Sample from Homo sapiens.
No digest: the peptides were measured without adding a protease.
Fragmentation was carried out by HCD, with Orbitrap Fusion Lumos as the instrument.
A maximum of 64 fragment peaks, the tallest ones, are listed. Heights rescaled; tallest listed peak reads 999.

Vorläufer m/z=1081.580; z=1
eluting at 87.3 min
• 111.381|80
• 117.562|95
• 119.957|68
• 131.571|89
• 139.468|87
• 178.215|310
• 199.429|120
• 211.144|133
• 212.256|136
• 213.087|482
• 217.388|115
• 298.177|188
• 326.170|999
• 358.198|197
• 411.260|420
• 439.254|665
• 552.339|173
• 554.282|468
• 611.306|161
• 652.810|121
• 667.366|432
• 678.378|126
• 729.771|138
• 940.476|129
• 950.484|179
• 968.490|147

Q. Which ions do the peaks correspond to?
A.
b2+: 211.144
internal PD: 213.087
a3+: 298.177
b3+: 326.170
y3+: 358.198
a4+: 411.260
b4+: 439.254
b5+: 552.339
internal PDILD: 554.282
internal PDILDG: 611.306
b6+: 667.366
b9+: 950.484
y9+: 968.490

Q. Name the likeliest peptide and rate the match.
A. IPDILDGPEL
ID confidence: 99%

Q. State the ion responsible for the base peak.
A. That's b3+ at m/z 326.170, in other words the first 3 residues (IPD), charge 1+.